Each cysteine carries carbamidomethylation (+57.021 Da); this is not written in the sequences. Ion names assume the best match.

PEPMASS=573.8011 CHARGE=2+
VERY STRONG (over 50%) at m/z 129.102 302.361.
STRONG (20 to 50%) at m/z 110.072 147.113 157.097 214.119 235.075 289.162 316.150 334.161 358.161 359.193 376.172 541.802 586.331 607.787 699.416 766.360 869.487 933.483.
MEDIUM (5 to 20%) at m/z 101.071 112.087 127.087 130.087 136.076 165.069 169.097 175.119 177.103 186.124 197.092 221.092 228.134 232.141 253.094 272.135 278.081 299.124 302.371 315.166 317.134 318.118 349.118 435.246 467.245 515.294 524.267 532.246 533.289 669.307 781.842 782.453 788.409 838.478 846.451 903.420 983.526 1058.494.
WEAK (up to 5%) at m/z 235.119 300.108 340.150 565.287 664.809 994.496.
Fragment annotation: y1 +K = 147.113; y3 +PD = 359.193; y4 +R = 515.294; y5 +A = 586.331; y6 +L = 699.416; y7 +M[Oxidation] = 846.451; y8 +S = 933.483; y8^2 = 467.245; y9^2 +N = 524.267; b2 +VN = 214.119; b7 = 788.409; y1-18 = 129.102; y1-17 = 130.087; y7-64 = 782.453; y8-64 = 869.487; y8-64^2 = 435.246; y9-64 = 983.526; b2-17 = 197.092; a2 = 186.124; precursor-64^2 = 541.802; precursor-17^2 = 565.287; int. NSM[Oxidation] = 349.118; imm(R-17) = 112.087
Putative IDs:
1) VNSM[Oxidation]LARPDK, 0.99
Modified residues: oxidation on M4 | Mass error: +1.2 ppm | Measured neutral mass: 1145.588 Da | Residues the ladder does not order: P8-D9

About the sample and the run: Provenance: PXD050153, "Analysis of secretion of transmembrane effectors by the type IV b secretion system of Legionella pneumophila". Sample source (organism): Legionella pneumophila. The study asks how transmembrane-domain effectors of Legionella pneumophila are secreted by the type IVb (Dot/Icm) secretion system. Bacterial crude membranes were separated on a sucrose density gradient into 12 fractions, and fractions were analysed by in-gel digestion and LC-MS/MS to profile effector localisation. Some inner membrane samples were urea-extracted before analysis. Sucrose gradient membrane fractionation into 12 fractions, optional 8 M urea extraction, SDS-PAGE, in-gel trypsin/chymotrypsin digestion; Easy-nLC 1200 reversed phase 57 or 87 min gradient, Q Exactive HF data-dependent HCD. Protease for the digest: trypsin. MS/MS fragmentation: HCD.